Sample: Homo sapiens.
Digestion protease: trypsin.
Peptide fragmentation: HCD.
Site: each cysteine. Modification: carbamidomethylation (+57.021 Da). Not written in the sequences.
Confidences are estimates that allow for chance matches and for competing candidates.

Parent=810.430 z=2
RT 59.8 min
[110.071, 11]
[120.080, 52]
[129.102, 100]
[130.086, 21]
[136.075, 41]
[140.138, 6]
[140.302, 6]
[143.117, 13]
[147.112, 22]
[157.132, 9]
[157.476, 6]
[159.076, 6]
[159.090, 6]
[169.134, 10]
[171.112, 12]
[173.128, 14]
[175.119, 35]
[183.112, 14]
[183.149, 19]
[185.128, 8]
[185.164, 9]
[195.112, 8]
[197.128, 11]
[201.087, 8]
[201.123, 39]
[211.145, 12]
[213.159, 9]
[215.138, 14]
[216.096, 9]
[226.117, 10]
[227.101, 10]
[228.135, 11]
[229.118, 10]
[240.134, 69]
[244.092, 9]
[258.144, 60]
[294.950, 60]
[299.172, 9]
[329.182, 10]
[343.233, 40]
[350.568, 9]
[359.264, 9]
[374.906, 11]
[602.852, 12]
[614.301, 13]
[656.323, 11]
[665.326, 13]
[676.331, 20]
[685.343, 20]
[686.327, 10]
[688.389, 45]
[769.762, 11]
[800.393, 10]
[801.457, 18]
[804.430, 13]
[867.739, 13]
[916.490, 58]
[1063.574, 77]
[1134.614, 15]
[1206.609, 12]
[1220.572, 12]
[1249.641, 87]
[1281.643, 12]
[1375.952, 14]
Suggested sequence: LSGLN(+0.98)AFDIAEELVK
Probability: 99%
Could also be: nothing close
Modified residues: deamidation on N5
Explained intensity: 58%
Bonds covered: 10 of 14
Protein: Methyl-CpG-binding domain protein 3 (MBD3, O95983)
Protein's organism: Homo sapiens
Observed mass: 1618.845 Da
Order taken from the database: L1-S2, A10-E12, L13-V14
Fragment annotation:
- 120.080: imm(F)
- 129.102: y1-H2O
- 130.086: y1-NH3
- 143.117: int(GL-CO)
- 147.112: y1
- 157.132: int(IA-CO)
- 171.112: int(GL)
- 173.128: a2
- 183.112: b2-H2O
- 185.128: int(IA)
- 185.164: int(LV-CO)
- 201.087: int(AE)
- 201.123: b2
- 213.159: int(LV)
- 229.118: int(LN(+0.98))
- 240.134: b3-H2O
- 258.144: b3
- 359.264: y3
- 688.389: y6
- 801.457: y7
- 916.490: y8
- 1063.574: y9
- 1134.614: y10
- 1249.641: y11